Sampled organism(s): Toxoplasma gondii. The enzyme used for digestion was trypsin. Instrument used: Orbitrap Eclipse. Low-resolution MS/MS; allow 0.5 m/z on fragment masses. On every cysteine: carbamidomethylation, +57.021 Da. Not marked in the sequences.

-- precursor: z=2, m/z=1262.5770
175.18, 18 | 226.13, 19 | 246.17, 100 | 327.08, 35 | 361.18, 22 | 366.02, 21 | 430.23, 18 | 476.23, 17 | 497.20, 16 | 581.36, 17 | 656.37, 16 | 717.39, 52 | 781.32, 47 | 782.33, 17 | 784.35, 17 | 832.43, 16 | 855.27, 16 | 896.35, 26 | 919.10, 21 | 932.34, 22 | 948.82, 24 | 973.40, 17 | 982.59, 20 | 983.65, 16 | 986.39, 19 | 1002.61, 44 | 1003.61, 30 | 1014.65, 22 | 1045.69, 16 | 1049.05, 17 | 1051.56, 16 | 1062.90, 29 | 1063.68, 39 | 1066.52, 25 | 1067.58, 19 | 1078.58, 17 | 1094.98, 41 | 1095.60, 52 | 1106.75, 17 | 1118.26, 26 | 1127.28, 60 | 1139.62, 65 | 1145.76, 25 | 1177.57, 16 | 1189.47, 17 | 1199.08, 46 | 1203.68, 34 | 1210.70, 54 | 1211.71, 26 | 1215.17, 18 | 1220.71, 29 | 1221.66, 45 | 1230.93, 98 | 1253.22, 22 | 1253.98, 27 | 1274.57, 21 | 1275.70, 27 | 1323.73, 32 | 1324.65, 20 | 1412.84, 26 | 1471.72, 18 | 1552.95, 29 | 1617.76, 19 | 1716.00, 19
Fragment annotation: 246.17 (y2), 1127.28 (y20++), 717.39 (a7), 781.32 (y7), 1203.68 (y11), 1118.26 (y20-H2O++), 896.35 (y8), 1066.52 (y10), 1014.65 (y18++), 361.18 (y3), 1274.57 (y12), 1067.58 (y10 isotope), 175.18 (y1), 476.23 (y4), 581.36 (b6-NH3), 782.33 (y7 isotope), 1078.58 (y19++), 1177.57 (y21++), 497.20 (b5)
Peptide: GLTPQTM(ox)YTQIAHGIDSAM(ox)DDAR
Posterior probability: 99%
Next best: nothing close
Mods: oxidation on M7 and oxidation on M19
Monoisotopic mass: 2523.1370 Da
Matched intensity: 31%
Backbone bonds with an ion: 13 of 22
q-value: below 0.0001
Protein: Serine aminopeptidase S33 domain-containing protein (TGME49_286580, S8F5C0)
Protein's organism: Toxoplasma gondii